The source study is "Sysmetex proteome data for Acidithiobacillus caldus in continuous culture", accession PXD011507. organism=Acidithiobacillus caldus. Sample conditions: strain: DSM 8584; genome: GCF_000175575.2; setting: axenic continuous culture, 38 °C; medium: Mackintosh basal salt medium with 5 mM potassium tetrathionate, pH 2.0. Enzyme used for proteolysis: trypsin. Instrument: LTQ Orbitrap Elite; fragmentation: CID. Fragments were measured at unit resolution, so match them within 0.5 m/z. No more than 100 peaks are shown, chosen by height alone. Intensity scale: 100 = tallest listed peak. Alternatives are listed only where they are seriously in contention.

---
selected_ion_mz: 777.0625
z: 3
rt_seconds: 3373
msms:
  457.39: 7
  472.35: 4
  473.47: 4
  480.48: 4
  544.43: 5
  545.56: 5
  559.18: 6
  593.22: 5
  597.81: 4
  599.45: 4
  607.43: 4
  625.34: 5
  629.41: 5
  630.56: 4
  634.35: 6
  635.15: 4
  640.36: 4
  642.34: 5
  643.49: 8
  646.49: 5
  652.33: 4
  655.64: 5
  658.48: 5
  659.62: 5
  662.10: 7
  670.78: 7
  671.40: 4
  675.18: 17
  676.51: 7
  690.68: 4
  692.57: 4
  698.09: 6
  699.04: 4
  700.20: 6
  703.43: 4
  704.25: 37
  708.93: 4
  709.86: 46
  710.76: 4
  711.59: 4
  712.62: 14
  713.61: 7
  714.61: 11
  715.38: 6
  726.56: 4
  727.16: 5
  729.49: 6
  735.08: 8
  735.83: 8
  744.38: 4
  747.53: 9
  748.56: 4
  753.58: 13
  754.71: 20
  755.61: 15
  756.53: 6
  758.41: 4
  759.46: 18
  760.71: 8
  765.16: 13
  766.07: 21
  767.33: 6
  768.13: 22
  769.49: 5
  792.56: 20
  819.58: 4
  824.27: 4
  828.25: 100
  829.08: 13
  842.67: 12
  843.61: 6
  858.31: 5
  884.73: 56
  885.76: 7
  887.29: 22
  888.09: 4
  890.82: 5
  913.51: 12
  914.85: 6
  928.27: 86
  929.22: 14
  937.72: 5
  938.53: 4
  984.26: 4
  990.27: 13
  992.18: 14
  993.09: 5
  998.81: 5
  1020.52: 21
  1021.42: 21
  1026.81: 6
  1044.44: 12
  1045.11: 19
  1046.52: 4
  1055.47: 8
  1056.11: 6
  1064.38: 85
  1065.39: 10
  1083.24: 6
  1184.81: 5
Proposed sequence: AMSGQSLADQGVSAIAAGPHFSVK
Confidence: 99%
Chemical formula: C100H161N29O33S; Error: +5.3 ppm; Source protein: Carbamoyl phosphate synthase large chain (carB, A0A1E7YTY9); Protein positions: 866-889; Protein's organism: Acidithiobacillus caldus; Measured neutral mass: 2328.166 Da
Labelled peaks: 828.25 y17²⁺, 928.27 y19²⁺, 1064.38 y22²⁺, 884.73 y18²⁺, 709.86 y22³⁺, 1020.52 y21²⁺, 792.56 y16²⁺, 675.18 b7, 992.18 y20²⁺, 753.58 y23³⁺ or y7-H2O, 913.51 y9, 842.67 y8, 714.61 y6, 643.49 b14-H2O²⁺, 735.08 y15²⁺, 843.61 y8 isotope, 1046.52 b11